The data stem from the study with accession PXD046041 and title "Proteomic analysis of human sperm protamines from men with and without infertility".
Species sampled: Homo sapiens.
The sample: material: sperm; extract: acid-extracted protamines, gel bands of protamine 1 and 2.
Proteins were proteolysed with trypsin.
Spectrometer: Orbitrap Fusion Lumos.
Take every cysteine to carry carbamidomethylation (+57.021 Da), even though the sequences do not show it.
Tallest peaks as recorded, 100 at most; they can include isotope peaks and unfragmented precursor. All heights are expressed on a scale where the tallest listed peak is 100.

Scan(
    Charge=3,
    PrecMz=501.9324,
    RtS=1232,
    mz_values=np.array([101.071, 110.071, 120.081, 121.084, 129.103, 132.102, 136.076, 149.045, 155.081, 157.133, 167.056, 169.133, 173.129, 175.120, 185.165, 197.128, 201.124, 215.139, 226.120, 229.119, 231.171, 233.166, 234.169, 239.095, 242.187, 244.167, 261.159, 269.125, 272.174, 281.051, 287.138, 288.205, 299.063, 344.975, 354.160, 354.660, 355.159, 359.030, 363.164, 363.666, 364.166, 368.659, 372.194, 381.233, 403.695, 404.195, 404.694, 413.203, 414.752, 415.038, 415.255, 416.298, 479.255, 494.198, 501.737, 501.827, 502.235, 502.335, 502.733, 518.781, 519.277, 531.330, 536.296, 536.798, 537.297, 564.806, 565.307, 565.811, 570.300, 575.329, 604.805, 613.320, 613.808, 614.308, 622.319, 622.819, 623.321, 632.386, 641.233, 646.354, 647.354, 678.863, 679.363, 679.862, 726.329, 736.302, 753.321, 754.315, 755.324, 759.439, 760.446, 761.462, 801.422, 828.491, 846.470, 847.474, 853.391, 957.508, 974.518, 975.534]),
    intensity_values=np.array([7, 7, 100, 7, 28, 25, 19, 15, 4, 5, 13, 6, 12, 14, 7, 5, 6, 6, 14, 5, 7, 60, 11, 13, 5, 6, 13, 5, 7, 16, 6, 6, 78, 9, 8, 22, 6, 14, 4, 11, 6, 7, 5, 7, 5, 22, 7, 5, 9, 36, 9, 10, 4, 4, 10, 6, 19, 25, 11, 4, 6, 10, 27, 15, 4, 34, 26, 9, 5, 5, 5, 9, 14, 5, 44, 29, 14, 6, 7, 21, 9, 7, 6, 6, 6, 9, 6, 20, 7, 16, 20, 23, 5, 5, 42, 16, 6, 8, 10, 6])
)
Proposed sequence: FLDGPQSLDDKLR (confident, 99%)
Modifications: none
Formula: C66H106N18O22
Mass error: +1.6 ppm
Backbone bonds with an ion: 12 of 12
Protein's organism: Homo sapiens
Observed mass: 1502.775 Da
Specificity: one end was not made by the enzyme
Residues the ladder does not order: none
Peak labels:
m/z 101.071: imm Q
m/z 120.081: imm F
m/z 121.084: imm F 13C
m/z 175.120: y1
m/z 233.166: a2
m/z 234.169: a2 13C
m/z 261.159: b2
m/z 288.205: y2
m/z 416.298: y3
m/z 479.255: y8-NH3^2
m/z 531.330: y4
m/z 536.296: y9^2
m/z 536.798: y9^2 13C
m/z 537.297: y9^2 13C2
m/z 564.806: y10^2
m/z 565.307: y10^2 13C
m/z 565.811: y10^2 13C2
m/z 613.320: y11-H2O^2
m/z 613.808: y11-NH3^2
m/z 614.308: y11-NH3^2 13C
m/z 622.319: y11^2
m/z 622.819: y11^2 13C
m/z 623.321: y11^2 13C2
m/z 646.354: y5
m/z 647.354: y5 13C
m/z 678.863: y12^2
m/z 679.363: y12^2 13C
m/z 679.862: y12^2 13C2
m/z 759.439: y6
m/z 846.470: y7
m/z 847.474: y7 13C
m/z 957.508: y8-NH3
m/z 974.518: y8